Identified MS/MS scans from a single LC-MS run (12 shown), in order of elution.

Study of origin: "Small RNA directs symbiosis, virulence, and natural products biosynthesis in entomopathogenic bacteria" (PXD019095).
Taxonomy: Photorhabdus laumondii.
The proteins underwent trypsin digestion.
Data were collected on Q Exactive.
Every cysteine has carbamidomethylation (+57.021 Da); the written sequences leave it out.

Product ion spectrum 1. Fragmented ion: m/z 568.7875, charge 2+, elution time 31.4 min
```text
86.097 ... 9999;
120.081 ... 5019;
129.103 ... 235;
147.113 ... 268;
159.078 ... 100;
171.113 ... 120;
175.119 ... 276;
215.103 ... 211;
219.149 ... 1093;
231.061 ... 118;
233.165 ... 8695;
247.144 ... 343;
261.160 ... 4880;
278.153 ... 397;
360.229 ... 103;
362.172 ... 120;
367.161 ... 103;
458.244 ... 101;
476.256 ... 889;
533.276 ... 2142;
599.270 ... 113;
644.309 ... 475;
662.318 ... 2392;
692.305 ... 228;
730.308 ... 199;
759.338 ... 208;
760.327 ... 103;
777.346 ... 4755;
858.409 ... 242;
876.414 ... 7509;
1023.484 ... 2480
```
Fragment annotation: 147.113: y1 +K; 278.153: y2 +M; 476.256: y4 +PT; 533.276: y5 +G; 662.318: y6 +E; 777.346: y7 +D; 876.414: y8 +V; 1023.484: y9 +F; 261.160: b2 +IF; 360.229: b3 +V; 129.103: y1-18; 362.172: y3-17; 458.244: y4-18; 644.309: y6-18; 759.338: y7-18; 858.409: y8-18; 233.165: a2; 215.103: int(VD); 219.149: int(FV-28); 247.144: int(FV); 86.097: L/I immonium; 120.081: F immonium
Potential peptides:
* IFVDEGPTMK, very strong

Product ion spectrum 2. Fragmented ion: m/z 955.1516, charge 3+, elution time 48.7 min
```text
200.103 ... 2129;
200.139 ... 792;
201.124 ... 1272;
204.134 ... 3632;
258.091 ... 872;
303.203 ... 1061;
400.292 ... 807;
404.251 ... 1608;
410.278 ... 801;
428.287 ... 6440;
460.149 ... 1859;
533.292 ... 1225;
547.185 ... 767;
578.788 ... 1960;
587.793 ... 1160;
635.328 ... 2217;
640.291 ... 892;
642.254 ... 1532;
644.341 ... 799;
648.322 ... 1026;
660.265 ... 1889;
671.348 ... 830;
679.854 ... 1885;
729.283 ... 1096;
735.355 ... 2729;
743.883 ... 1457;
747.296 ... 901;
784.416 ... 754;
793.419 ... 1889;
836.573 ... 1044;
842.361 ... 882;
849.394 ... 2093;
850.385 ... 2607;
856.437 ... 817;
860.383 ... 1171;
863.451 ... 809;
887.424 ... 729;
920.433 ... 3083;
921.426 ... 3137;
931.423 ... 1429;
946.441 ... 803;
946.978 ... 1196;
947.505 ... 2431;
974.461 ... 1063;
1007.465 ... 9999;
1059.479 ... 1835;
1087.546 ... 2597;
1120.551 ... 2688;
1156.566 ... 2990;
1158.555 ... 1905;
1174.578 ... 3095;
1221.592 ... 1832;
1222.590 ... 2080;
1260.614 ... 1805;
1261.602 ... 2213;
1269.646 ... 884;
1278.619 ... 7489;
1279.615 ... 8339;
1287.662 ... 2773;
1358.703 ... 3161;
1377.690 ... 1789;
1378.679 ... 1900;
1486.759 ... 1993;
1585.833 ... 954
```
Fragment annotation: 204.134: y2 +GK; 303.203: y3 +V; 404.251: y4 +T; 533.292: y5 +E; 648.322: y6 +D; 735.355: y7 +S; 849.394: y8 +N; 920.433: y9 +A; 1007.465: y10 +S; 1120.551: y11 +I; 1221.592: y12 +T; 1278.619: y13 +G; 1377.690: y14 +V; 428.287: b4; 887.424: b8; 974.461: b9 +S; 1087.546: b10 +I; 1174.578: b11 +S; 587.793: b11^2+; 1287.662: b12 +I; 644.341: b12^2+; 1358.703: b13 +A; 679.854: b13^2+; 1486.759: b14 +Q; 743.883: b14^2+; 1585.833: b15 +V; 793.419: b15^2+; 1260.614: y13-18; 1261.602: y13-17; 410.278: b4-18; 1156.566: b11-18; 578.788: b11-18^2+; 1269.646: b12-18; 635.328: b12-18^2+; 784.416: b15-18^2+; 863.451: b17-18^2+; 400.292: a4; 200.103: int(AQ); 201.124: int(LS); 258.091: int(PC); 460.149: int(PCSD); 547.185: int(PCSDS); 660.265: int(PCSDSI); 921.426: y9 isotope; 1222.590: y12 isotope; 1279.615: y13 isotope; 1378.679: y14 isotope
Potential peptides:
* KLSVPCSDSISIAQVGTISANSDETVGK, very strong

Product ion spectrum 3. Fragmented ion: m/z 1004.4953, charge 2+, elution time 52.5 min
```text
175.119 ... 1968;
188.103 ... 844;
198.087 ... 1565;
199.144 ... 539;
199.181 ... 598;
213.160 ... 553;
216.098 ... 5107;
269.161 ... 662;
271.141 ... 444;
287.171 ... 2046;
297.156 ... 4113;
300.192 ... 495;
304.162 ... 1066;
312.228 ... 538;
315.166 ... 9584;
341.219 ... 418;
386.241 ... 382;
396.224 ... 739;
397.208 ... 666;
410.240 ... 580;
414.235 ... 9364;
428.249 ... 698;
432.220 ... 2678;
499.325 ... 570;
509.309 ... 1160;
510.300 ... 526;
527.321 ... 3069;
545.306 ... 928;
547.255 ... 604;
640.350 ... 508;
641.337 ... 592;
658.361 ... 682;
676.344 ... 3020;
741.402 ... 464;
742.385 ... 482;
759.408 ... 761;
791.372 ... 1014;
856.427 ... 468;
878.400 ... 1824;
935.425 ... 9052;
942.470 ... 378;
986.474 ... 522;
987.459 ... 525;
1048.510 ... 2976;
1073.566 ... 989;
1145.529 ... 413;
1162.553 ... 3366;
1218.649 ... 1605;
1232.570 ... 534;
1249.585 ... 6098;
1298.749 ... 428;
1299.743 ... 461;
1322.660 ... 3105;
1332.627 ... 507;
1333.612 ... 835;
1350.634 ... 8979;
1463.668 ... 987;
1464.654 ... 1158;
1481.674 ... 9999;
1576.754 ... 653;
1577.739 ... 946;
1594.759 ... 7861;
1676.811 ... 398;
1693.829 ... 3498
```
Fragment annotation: 175.119: y1 +R; 304.162: y2 +E; 432.220: y3 +Q; 545.306: y4 +I; 676.344: y5 +M; 791.372: y6 +D; 878.400: y7 +S; 935.425: y8 +G; 1048.510: y9 +L; 1162.553: y10 +N; 1249.585: y11 +S; 1350.634: y12 +T; 1481.674: y13 +M; 1594.759: y14 +I; 1693.829: y15 +V; 216.098: b2 +NT; 315.166: b3 +V; 414.235: b4 +V; 527.321: b5 +I; 658.361: b6 +M; 759.408: b7 +T; 1073.566: b10 +SNL; 1145.529: y10-17; 1333.612: y12-17; 1464.654: y13-17; 1577.739: y14-17; 1676.811: y15-17; 198.087: b2-18; 297.156: b3-18; 396.224: b4-18; 397.208: b4-17; 509.309: b5-18; 640.350: b6-18; 641.337: b6-17; 741.402: b7-18; 742.385: b7-17; 942.470: b9-18; 188.103: a2; 287.171: a3; 386.241: a4; 499.325: a5; 199.144: int(VV); 213.160: int(VI); 300.192: int(TVV); 312.228: int(VVI)
Potential peptides:
* NTVVIMTSNLGSDMIQER, very strong

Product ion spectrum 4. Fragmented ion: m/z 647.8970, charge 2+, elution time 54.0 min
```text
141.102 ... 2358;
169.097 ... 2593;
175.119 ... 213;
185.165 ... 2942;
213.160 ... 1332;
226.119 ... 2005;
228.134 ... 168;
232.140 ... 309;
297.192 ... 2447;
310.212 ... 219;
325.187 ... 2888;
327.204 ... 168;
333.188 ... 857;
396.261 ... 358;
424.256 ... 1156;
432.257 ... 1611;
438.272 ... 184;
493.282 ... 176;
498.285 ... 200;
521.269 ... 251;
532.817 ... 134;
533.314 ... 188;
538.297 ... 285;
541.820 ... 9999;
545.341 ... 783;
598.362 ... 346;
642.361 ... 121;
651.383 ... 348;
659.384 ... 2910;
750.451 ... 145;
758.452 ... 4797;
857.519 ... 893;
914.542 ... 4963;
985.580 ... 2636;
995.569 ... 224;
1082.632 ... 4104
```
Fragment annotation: 175.119: y1 +R; 232.140: y2 +G; 333.188: y3 +T; 432.257: y4 +V; 545.341: y5 +I; 659.384: y6 +N; 758.452: y7 +V; 857.519: y8 +V; 914.542: y9 +G; 985.580: y10 +A; 1082.632: y11 +P; 541.820: y11^2+; 598.362: y12^2+ +L; 213.160: b2 +VL; 310.212: b3 +P; 438.272: b5 +AG; 750.451: b8 +VVN; 642.361: y6-17; 532.817: y11-18^2+; 185.165: a2; 141.102: int(PA-28); 169.097: int(PA); 226.119: int(PAG); 228.134: int(NI); 325.187: int(PAGV); 327.204: int(VNI); 424.256: int(PAGVV); 538.297: int(PAGVVN)
Potential peptides:
* VLPAGVVNIVTGR, very strong

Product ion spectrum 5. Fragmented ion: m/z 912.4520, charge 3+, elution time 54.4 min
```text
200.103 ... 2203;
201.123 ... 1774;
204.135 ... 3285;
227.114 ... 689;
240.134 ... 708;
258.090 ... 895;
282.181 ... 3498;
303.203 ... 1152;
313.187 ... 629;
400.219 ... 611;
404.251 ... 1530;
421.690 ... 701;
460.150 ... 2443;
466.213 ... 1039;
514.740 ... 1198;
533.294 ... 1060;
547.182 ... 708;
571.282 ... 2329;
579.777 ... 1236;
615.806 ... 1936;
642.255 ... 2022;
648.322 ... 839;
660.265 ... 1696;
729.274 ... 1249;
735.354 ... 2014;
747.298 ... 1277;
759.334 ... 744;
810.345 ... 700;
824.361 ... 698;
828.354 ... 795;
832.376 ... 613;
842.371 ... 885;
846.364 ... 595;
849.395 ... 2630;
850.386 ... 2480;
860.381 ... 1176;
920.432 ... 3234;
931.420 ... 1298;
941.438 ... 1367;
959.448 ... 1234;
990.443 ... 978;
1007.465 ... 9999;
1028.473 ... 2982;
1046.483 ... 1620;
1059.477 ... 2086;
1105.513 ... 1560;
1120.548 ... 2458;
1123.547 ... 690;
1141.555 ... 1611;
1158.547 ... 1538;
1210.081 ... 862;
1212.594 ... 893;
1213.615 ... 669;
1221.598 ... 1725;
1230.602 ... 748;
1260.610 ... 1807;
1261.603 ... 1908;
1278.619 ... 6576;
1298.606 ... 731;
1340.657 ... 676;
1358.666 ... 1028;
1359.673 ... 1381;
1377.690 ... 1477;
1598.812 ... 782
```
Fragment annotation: 204.135: y2 +GK; 303.203: y3 +V; 404.251: y4 +T; 533.294: y5 +E; 648.322: y6 +D; 735.354: y7 +S; 849.395: y8 +N; 920.432: y9 +A; 1007.465: y10 +S; 1120.548: y11 +I; 1221.598: y12 +T; 1278.619: y13 +G; 1377.690: y14 +V; 201.123: b2 +LS; 759.334: b7; 846.364: b8 +S; 959.448: b9 +I; 1046.483: b10 +S; 1230.602: b12 +IA; 1358.666: b13 +Q; 832.376: y8-17; 990.443: y10-17; 1260.610: y13-18; 1359.673: y14-18; 282.181: b3-18; 828.354: b8-18; 941.438: b9-18; 1028.473: b10-18; 1141.555: b11-18; 1212.594: b12-18; 1340.657: b13-18; 200.103: int(AQ); 258.090: int(PC); 313.187: int(IAQ); 400.219: int(SIAQ); 460.150: int(PCSD); 547.182: int(PCSDS); 660.265: int(PCSDSI); 850.386: y8 isotope; 1213.615: b12-18 isotope; 1261.603: y13-18 isotope
Potential peptides:
* LSVPCSDSISIAQVGTISANSDETVGK, very strong

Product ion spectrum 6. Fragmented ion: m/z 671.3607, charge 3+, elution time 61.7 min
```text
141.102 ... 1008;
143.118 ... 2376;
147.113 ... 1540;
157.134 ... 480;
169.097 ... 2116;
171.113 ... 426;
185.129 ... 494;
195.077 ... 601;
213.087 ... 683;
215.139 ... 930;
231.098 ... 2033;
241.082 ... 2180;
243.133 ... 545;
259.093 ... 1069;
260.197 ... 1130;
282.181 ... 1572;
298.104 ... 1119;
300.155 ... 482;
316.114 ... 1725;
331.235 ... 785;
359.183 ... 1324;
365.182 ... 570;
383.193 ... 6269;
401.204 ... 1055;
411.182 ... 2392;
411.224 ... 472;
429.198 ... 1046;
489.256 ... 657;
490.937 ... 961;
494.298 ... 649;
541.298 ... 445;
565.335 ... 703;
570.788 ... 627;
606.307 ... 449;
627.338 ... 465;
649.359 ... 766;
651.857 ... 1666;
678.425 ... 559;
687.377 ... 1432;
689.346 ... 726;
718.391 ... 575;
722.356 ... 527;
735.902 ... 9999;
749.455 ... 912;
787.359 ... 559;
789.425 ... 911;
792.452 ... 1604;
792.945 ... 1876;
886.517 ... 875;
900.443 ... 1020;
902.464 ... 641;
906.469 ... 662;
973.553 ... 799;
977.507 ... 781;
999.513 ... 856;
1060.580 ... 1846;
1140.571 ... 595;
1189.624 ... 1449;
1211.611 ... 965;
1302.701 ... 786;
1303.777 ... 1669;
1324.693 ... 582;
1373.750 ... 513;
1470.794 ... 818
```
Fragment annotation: 147.113: y1 +K; 260.197: y2 +L; 331.235: y3 +A; 494.298: y4 +Y; 565.335: y5 +A; 678.425: y6 +L; 749.455: y7 +A; 886.517: y8 +H; 973.553: y9 +S; 1060.580: y10 +S; 1189.624: y11 +E; 1302.701: y12 +L; 651.857: y12^2+; 1373.750: y13 +A; 687.377: y13^2+; 1470.794: y14 +P; 735.902: y14^2+; 259.093: b2 +EE; 316.114: b3 +G; 429.198: b4 +I; 241.082: b2-18; 298.104: b3-18; 231.098: a2; 401.204: a4; 141.102: int(PA-28); 143.118: int(GI-28); 157.134: int(AL-28); 169.097: int(PA); 171.113: int(GI); 185.129: int(AL); 215.139: int(LE-28); 243.133: int(LE); 282.181: int(IPA); 300.155: int(EGI); 411.224: int(PALE)
Potential peptides:
* EEGIIPALESSHALAYALK, very strong

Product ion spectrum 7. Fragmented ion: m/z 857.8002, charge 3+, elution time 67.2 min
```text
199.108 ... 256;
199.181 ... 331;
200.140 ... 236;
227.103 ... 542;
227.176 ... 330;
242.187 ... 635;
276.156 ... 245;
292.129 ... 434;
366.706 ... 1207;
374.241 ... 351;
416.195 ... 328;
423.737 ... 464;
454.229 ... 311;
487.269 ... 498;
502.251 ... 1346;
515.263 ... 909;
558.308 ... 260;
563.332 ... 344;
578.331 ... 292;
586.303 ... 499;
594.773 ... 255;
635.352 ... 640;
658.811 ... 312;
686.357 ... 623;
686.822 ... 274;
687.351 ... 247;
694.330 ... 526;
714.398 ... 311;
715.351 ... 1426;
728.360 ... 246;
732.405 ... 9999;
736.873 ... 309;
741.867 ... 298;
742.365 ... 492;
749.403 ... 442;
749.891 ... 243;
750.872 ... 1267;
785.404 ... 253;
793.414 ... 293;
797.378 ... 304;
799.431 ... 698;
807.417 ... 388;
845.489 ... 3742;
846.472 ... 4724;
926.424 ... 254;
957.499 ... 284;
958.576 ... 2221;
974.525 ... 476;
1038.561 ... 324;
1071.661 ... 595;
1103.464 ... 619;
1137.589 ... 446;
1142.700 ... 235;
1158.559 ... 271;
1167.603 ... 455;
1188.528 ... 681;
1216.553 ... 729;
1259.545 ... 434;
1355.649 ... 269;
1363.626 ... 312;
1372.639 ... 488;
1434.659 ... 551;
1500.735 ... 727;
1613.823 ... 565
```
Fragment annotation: 374.241: y4; 578.331: y6 +GF; 635.352: y7 +G; 732.405: y8 +P; 366.706: y8^2+; 845.489: y9 +I; 958.576: y10 +I; 1071.661: y11 +L; 1142.700: y12 +A; 242.187: b2 +IK; 1038.561: b10; 1167.603: b11 +E; 715.351: b13^2+ +FD; 1500.735: b14 +A; 750.872: b14^2+; 1613.823: b15 +L; 807.417: b15^2+; 200.140: y2-18; 741.867: b14-18^2+; 742.365: b14-17^2+; 199.181: int(LI-28); 227.176: int(LI); 416.195: int(PGGFG); 515.263: int(PGGFGV)
Potential peptides:
* IKPLSQANADEFDALIIPGGFGVAK, strong

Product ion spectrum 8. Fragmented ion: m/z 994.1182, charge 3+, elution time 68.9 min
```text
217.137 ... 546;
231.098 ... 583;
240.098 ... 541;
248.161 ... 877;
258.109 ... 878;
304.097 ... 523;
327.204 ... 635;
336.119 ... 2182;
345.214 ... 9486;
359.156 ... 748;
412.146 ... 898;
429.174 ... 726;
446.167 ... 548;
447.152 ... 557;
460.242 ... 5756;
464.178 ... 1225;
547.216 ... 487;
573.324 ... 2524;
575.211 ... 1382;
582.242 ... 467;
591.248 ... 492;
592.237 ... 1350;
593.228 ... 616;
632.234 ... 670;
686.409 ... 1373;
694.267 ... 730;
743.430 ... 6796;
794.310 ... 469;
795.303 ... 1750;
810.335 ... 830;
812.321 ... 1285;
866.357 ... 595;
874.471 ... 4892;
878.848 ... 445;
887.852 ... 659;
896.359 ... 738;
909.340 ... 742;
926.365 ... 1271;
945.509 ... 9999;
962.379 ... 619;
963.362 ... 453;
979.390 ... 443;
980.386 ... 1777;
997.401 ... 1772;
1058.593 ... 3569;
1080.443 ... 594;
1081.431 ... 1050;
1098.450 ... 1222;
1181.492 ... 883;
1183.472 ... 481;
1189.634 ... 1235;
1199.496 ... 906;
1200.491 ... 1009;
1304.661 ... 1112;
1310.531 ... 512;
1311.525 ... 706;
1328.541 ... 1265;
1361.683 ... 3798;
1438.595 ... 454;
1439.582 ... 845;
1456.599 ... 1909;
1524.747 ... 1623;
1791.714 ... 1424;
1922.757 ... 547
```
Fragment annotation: 248.161: y2 +TK; 345.214: y3 +P; 460.242: y4 +D; 573.324: y5 +L; 686.409: y6 +I; 743.430: y7 +G; 874.471: y8 +M; 945.509: y9 +A; 1058.593: y10 +I; 1189.634: y11 +M; 1304.661: y12 +D; 1361.683: y13 +G; 1524.747: y14 +Y; 258.109: b3 +AGE; 429.174: b5 +GN; 592.237: b6 +Y; 812.321: b8 +GY; 926.365: b9 +N; 997.401: b10 +A; 1098.450: b11 +T; 1199.496: b12 +T; 1328.541: b13 +E; 1456.599: b14 +Q; 1791.714: b17 +YGD; 1922.757: b18 +M; 327.204: y3-18; 240.098: b3-18; 412.146: b5-17; 575.211: b6-17; 632.234: b7-17; 794.310: b8-18; 795.303: b8-17; 909.340: b9-17; 979.390: b10-18; 1080.443: b11-18; 1081.431: b11-17; 1181.492: b12-18; 1310.531: b13-18; 1311.525: b13-17; 1438.595: b14-18; 1439.582: b14-17; 231.098: int(TE); 304.097: int(GDM); 336.119: int(YGD); 359.156: int(TEQ); 464.178: int(EGNY); 1200.491: b12 isotope
Potential peptides:
* AGEGNYGYNATTEQYGDMIAMGILDPTK, very strong

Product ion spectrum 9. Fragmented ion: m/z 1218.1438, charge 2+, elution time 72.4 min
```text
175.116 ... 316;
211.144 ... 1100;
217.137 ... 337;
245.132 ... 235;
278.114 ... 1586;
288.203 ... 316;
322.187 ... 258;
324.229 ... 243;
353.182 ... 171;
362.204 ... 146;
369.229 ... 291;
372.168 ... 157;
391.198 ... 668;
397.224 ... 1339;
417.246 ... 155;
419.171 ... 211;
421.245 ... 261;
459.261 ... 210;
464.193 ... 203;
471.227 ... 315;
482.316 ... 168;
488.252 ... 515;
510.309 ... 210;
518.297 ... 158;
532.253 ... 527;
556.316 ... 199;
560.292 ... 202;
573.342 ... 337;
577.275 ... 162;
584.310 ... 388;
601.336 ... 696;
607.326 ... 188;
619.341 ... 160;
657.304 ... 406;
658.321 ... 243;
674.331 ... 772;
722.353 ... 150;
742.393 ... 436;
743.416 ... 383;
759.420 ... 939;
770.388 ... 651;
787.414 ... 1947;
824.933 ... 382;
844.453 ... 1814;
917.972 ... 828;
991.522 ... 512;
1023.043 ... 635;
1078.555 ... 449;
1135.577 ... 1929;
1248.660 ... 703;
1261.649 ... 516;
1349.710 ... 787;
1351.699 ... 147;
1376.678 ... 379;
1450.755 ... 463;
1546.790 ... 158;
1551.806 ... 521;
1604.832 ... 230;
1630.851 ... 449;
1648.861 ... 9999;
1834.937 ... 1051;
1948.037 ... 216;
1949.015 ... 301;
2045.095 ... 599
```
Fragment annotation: 288.203: y2 +IR; 417.246: y3 +E; 518.297: y4 +T; 619.341: y5 +T; 844.453: y7 +PQ; 991.522: y8 +F; 1078.555: y9 +S; 1135.577: y10 +G; 1248.660: y11 +I; 1349.710: y12 +T; 1450.755: y13 +T; 1551.806: y14 +T; 1648.861: y15 +P; 824.933: y15^2+; 1834.937: y16 +W; 917.972: y16^2+; 1948.037: y17 +L; 1023.043: y18^2+ +P; 278.114: b2 +YN; 391.198: b3 +L; 488.252: b4 +P; 601.336: b5 +L; 787.414: b6 +W; 1630.851: y15-18; 471.227: b4-17; 584.310: b5-17; 770.388: b6-17; 573.342: a5; 759.420: a6; 211.144: int(LP); 217.137: int(FP-28); 245.132: int(FP); 324.229: int(LPL); 397.224: int(PLW); 510.309: int(LPLW); 1949.015: y17 isotope
Potential peptides:
* YNLPLWPTTTIGSFPQTTEIR, strong

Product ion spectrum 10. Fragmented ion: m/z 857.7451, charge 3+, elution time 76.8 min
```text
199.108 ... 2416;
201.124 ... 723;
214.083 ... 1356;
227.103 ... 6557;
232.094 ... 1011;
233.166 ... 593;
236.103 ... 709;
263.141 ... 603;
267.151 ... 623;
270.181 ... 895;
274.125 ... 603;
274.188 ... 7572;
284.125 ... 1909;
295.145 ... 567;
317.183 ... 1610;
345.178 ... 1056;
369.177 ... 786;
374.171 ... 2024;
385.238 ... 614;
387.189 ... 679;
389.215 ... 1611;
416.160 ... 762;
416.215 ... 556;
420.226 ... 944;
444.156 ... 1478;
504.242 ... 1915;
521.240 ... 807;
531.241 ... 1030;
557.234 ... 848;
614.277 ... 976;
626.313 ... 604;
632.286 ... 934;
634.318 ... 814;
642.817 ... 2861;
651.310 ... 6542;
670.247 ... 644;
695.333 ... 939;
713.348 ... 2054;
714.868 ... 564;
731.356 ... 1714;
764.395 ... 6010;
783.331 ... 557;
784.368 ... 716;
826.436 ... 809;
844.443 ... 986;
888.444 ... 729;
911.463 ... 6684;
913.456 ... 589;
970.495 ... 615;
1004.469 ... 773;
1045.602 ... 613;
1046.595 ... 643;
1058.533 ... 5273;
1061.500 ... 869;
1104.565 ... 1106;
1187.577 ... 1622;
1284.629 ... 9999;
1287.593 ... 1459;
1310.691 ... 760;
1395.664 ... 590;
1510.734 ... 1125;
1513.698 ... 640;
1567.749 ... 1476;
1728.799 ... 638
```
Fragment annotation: 274.188: y2 +VR; 389.215: y3 +D; 504.242: y4 +D; 651.310: y5 +F; 764.395: y6 +L; 911.463: y7 +F; 1058.533: y8 +F; 1187.577: y9 +E; 1284.629: y10 +P; 642.817: y10^2+; 1510.734: y12 +PE; 1567.749: y13 +G; 232.094: b3 +SSG; 345.178: b4 +I; 416.215: b5 +A; 531.241: b6 +D; 632.286: b7 +T; 731.356: b8 +V; 844.443: b9 +L; 1004.469: b10 +C; 1061.500: b11 +G; 1287.593: b13 +PE; 1513.698: b15 +PE; 1395.664: y11-18; 214.083: b3-18; 614.277: b7-18; 713.348: b8-18; 826.436: b9-18; 317.183: a4; 199.108: int(PE-28); 201.124: int(TV); 227.103: int(PE); 267.151: int(FF-28); 274.125: int(LC); 284.125: int(GPE); 295.145: int(FF); 374.171: int(PEF); 387.189: int(ADTV); 444.156: int(CGPE); 521.240: int(PEFF); 634.318: int(PEFFL)
Potential peptides:
* SSGIADTVLCGPEPEFFLFDDVR, very strong

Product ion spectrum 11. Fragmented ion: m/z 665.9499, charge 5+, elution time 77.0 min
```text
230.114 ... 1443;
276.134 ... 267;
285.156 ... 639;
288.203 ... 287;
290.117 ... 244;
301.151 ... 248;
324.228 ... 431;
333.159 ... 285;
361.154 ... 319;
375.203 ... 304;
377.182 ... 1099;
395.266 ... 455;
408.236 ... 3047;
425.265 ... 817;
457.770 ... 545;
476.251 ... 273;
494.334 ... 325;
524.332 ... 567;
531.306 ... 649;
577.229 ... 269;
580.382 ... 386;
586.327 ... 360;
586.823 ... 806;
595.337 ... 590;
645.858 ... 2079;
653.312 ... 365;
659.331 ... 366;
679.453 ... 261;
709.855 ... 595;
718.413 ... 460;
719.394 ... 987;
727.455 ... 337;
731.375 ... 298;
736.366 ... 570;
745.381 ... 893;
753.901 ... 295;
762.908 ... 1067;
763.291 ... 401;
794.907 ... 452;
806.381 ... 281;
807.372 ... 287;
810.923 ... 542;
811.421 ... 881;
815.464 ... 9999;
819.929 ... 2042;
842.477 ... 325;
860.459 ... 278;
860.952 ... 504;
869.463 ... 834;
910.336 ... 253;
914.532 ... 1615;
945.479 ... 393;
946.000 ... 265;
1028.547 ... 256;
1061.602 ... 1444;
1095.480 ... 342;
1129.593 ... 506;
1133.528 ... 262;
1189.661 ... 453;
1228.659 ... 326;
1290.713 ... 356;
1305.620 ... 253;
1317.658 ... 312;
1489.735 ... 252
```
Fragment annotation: 288.203: y2 +LR; 425.265: y3 +H; 524.332: y4 +V; 718.413: y6 +GH; 815.464: y7 +P; 408.236: y7^2+; 914.532: y8 +V; 457.770: y8^2+; 1061.602: y9 +F; 531.306: y9^2+; 1189.661: y10 +Q; 595.337: y10^2+; 1290.713: y11 +T; 645.858: y11^2+; 719.394: y12^2+ +F; 762.908: y13^2+ +S; 819.929: y14^2+ +N; 869.463: y15^2+ +V; 230.114: b3 +ATG; 361.154: b4 +M; 577.229: b6 +TD; 763.291: b8 +AD; 1095.480: b11 +FGK; 1305.620: b13 +PI; 653.312: b13^2+; 709.855: b14^2+ +I; 1489.735: b15 +A; 794.907: b16^2+ +V; 586.823: y10-17^2+; 753.901: y13-18^2+; 810.923: y14-18^2+; 811.421: y14-17^2+; 860.459: y15-18^2+; 860.952: y15-17^2+; 946.000: y17-17^2+; 736.366: b15-18^2+; 333.159: a4; 276.134: int(QF); 290.117: int(TGM); 301.151: int(VNS); 324.228: int(PII); 375.203: int(QFV); 377.182: int(FTQ); 395.266: int(PIIA); 476.251: int(TQFV); 494.334: int(PIIAV)
Potential peptides:
* ATGMTDADFGKPIIAVVNSFTQFVPGHVHLR, very strong

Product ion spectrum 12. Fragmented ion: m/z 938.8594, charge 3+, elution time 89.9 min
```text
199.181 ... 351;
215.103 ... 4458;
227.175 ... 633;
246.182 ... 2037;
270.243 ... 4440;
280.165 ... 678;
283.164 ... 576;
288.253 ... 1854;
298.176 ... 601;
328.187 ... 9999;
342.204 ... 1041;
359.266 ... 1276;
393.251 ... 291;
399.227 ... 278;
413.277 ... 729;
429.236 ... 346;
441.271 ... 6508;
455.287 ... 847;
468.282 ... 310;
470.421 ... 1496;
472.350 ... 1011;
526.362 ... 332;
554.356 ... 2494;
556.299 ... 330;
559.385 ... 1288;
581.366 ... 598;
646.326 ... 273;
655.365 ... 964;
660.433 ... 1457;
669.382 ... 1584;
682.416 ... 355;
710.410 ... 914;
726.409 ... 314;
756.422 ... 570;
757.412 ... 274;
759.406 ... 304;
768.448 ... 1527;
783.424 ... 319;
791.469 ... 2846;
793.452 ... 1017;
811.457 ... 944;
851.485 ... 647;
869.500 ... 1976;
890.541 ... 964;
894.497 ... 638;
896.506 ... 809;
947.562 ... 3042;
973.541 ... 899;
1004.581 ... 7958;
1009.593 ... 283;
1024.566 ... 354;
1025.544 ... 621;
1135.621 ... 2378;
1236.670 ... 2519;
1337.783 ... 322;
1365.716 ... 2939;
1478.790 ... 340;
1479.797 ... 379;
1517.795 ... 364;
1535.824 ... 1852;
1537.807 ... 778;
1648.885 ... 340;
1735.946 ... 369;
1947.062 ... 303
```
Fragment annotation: 246.182: y2 +VK; 359.266: y3 +I; 472.350: y4 +L; 559.385: y5 +S; 660.433: y6 +T; 791.469: y7 +M; 890.541: y8 +V; 947.562: y9 +G; 1004.581: y10 +G; 1135.621: y11 +M; 1236.670: y12 +T; 1365.716: y13 +E; 1478.790: y14 +I; 1535.824: y15 +G; 1735.946: y17 +SL; 973.541: y19^2+ +PL; 215.103: b2 +DV; 328.187: b3 +L; 441.271: b4 +L; 554.356: b5 +L; 669.382: b6 +D; 768.448: b7 +V; 869.500: b8 +T; 759.406: y15-18^2+; 851.485: b8-18; 413.277: a4; 526.362: a5; 199.181: int(LL-28); 227.175: int(LL); 280.165: int(VTP-18); 298.176: int(VTP); 342.204: int(LLD); 399.227: int(TPLS); 429.236: int(LDVT); 455.287: int(LLLD); 468.282: int(PLSLG); 581.366: int(PLSLGI); 1479.797: y14 isotope
Potential peptides:
* DVLLLDVTPLSLGIETMGGVMTSLIVK, very strong